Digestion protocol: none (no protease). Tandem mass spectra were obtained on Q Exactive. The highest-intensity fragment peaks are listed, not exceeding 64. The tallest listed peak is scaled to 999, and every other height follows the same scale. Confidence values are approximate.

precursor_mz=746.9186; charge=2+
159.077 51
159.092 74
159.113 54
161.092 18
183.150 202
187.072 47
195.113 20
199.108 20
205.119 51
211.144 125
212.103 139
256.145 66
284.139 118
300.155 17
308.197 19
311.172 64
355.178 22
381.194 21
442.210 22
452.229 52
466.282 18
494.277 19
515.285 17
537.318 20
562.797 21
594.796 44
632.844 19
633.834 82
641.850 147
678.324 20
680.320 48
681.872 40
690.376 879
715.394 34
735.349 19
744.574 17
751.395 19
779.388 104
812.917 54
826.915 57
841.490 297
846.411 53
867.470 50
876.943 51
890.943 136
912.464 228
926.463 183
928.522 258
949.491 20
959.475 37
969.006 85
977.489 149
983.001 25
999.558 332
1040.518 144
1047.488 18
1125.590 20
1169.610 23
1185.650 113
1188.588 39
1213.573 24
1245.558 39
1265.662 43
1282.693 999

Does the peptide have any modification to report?
The answer is no.

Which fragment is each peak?
ion	m/z
y7	841.490
y8 +S	928.522
y9 +A	999.558
y11 +PW	1282.693
y11^2	641.850
y12^2 +P	690.376
b2 +LP	211.144
b3 +P	308.197
b4 +W	494.277
y11-NH3	1265.662
y11-H2O^2	632.844
a2	183.150
a4	466.282
int(AS)	159.077
int(PP)	195.113
int(PW-CO)	256.145
int(PW)	284.139
int(PWA)	355.178
int(PPW)	381.194
int(PWAS)	442.210
int(PPWA)	452.229
imm. W	159.092

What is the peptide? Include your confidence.
  LPPWASPQTVQRL: 0.99

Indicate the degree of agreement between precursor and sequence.
The error is +1.9 ppm, given a calculated m/z of 746.9172.